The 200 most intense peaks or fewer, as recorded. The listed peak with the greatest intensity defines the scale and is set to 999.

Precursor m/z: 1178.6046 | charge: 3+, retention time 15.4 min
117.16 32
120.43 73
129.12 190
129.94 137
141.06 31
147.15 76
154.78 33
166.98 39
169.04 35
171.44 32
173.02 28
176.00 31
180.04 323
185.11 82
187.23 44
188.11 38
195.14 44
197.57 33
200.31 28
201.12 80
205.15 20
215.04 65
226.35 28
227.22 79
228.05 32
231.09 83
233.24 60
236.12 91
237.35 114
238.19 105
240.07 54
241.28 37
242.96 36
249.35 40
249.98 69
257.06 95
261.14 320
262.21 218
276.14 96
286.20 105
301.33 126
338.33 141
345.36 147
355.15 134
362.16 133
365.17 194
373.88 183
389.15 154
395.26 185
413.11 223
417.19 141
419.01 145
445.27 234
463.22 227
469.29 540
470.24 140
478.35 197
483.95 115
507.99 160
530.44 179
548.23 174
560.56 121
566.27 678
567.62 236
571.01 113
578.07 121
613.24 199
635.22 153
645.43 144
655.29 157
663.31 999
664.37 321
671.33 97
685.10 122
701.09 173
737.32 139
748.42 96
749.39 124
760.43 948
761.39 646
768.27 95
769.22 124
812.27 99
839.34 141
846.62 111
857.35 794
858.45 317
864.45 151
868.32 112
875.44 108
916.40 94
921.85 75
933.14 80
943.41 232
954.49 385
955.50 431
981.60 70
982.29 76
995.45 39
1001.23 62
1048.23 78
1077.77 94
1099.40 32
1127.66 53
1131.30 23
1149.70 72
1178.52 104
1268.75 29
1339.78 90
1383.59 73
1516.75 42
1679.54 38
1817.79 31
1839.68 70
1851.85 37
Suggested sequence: IM[+15.9949]TTLSVLLGVDLGSM[+15.9949]DEEEEIATPPPPPPPKK
Chance of being right: 90%
Modifications: oxidation on M2 and oxidation on M16
Chemical formula: C156H257N35O53S2
Mass error: -0.4 ppm
Intensity explained: 40%
Measured neutral mass: 3532.792 Da
Order not fixed by the main ion series: I1-M2, L5-L8, L9-S15, M16-E19, E21-P25, P30-K32
Identified fragments:
y(6) or b(6)	663.31
y(7)	760.43
y(8)	857.35
y(5)	566.27
y(4)	469.29
y(9) or b(18)++	954.49
b(2)	261.14
y(8) isotope	858.45
b(4)-H2O	445.27
b(4)	463.22
y(5)-H2O or a(5)	548.23
a(6)	635.22
y(6)-H2O or b(6)-H2O	645.43
y(4) isotope	470.24
y(3)-NH3	355.15
b(3)	362.16
y(14)++	749.39
y(13)++	685.10
b(8)	875.44
y(1)	147.15
a(2)	233.24
b(15)	1516.75
b(2)-H2O	242.96

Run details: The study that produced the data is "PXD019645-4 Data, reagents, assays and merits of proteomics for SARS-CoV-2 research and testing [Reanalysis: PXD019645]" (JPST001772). The digesting enzyme was trypsin. Acquired on Orbitrap Fusion Lumos. Fragment masses are of low resolution, good to about 0.5 m/z.